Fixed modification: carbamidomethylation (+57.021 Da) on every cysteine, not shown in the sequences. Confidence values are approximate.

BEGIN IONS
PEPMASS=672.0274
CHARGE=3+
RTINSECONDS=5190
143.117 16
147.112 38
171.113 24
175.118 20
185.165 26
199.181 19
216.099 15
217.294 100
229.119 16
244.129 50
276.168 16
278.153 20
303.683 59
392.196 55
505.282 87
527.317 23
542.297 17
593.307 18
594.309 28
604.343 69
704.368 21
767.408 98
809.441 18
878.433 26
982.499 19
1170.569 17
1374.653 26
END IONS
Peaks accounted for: y1 at 147.11, y2 at 278.15, y3 at 392.20, y4 at 505.28, y5 at 604.34, y6 at 767.41, y8 at 982.50, y10 at 1170.57, y12 at 1374.65, b2 at 171.11, b5 at 527.32, y7-NH3 at 878.43, a2 at 143.12, internal-SQ at 216.10, internal-ID at 229.12, internal-DK at 244.13
First choice: IGIDKIGFTSSQYVLNMK
How sure: 99%
Other possibilities: nothing close
Mods: none
Elemental formula: C91H148N22O27S
Calculated mass: 2013.0605 Da
Error: -0.1 ppm
Explained intensity: 64%
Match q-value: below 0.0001
Protein match: Hydroxymethylglutaryl-CoA synthase (IGS65_003480, A0AAX1K430)
Residues: 3-20
Protein's organism: Streptococcus mutans

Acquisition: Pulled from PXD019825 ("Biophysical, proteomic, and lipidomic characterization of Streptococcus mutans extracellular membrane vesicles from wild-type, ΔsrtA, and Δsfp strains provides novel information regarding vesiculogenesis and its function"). Source organism: Streptococcus mutans serotype C. The peptides result from digestion with trypsin. Acquisition instrument: Q Exactive HF.